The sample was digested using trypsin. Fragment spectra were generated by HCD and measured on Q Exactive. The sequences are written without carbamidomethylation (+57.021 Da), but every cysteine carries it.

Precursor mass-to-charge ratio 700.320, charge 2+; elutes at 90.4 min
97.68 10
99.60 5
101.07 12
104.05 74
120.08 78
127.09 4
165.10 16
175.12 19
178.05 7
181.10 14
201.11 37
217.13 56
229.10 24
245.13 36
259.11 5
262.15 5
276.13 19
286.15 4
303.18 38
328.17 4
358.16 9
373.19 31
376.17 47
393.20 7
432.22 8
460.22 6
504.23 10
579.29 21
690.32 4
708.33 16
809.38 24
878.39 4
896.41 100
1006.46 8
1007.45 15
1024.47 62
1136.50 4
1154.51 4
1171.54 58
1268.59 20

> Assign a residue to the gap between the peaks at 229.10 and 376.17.
Delta = 147.07; match: phenylalanine (F) (residue mass 147.07).

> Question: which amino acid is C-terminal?
Arginine, R.

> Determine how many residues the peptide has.
Number of residues: 11.

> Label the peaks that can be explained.
101.07 is immonium Q; 104.05 is immonium M; 120.08 is immonium F; 175.12 is y1; 201.11 is a2; 217.13 is int. PF-CO; 229.10 is b2; 245.13 is int. PF; 276.13 is int. FQ; 286.15 is y2-NH3; 303.18 is y2; 358.16 is b3-H2O; 373.19 is int. PFQ; 376.17 is b3; 432.22 is y3; 460.22 is int. PFQS; 504.23 is b4; 579.29 is y4; 690.32 is y5-H2O; 708.33 is y5; 809.38 is y6; 896.41 is y7; 1006.46 is y8-H2O; 1007.45 is y8-NH3; 1024.47 is y8; 1154.51 is y9-NH3; 1171.54 is y9; 1268.59 is y10

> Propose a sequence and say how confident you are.
MPFQSTEFEQR
Probability correct: 99%

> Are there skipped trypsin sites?
Missed sites: 0.

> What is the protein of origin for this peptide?
Uncharacterized protein (LtaPh_3300100, A0A640KW45, Leishmania tarentolae), residues 408 to 418.

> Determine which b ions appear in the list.
b2, b3 and b4.